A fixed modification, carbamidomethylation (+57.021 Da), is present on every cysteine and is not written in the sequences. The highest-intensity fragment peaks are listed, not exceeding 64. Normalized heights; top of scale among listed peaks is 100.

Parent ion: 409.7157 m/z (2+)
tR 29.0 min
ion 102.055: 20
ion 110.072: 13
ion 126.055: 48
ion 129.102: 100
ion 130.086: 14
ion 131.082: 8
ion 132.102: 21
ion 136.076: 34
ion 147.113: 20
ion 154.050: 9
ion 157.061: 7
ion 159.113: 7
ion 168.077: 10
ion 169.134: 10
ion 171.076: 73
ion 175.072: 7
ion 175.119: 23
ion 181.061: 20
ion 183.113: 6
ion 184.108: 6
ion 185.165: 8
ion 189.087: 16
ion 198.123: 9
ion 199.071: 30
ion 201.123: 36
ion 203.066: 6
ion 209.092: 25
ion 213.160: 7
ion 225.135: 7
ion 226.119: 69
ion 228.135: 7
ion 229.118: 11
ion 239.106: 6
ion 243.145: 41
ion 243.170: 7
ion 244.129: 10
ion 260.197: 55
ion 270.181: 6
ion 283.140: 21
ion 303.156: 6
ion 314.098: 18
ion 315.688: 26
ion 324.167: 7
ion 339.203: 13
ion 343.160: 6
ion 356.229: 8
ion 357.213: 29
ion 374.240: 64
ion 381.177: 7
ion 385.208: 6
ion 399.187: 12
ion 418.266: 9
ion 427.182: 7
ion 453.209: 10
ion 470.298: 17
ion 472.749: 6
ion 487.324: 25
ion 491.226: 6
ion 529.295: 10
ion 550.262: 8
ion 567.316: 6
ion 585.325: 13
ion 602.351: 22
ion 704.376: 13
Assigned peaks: {"374.240": "y(3)", "260.197": "y(2)", "199.071": "b(2)-H2O", "357.213": "y(3)-NH3", "487.324": "y(4)", "602.351": "y(5)", "132.102": "y(1)", "102.055": "a(1)", "314.098": "b(3)-H2O", "470.298": "y(4)-NH3", "189.087": "a(2)", "585.325": "y(5)-NH3", "356.229": "y(3)-H2O", "243.170": "y(2)-NH3", "427.182": "b(4)-H2O", "343.160": "internal DLN"}
Rank 1: ESDLNKL
Est. probability: 99%
Competing matches: -
PTMs: none
Precursor mass error: -1.6 ppm
Intensity explained: 30%
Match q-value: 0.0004
Neutral mass: 817.417 Da
Residues the ladder does not order: E1-S2

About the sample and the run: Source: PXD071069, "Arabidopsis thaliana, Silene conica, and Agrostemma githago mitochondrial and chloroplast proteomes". Conditions of this sample: organism: Arabidopsis thaliana; strain: Col-0; material: purified chloroplasts from rosette leaves; time: about 9 weeks after sowing; medium: potting mix, short day (10 h light); extract: PreOmics iST lysis, S-trap tryptic digest. Digested with trypsin. The spectra come from Q Exactive HF, and fragmentation was by HCD.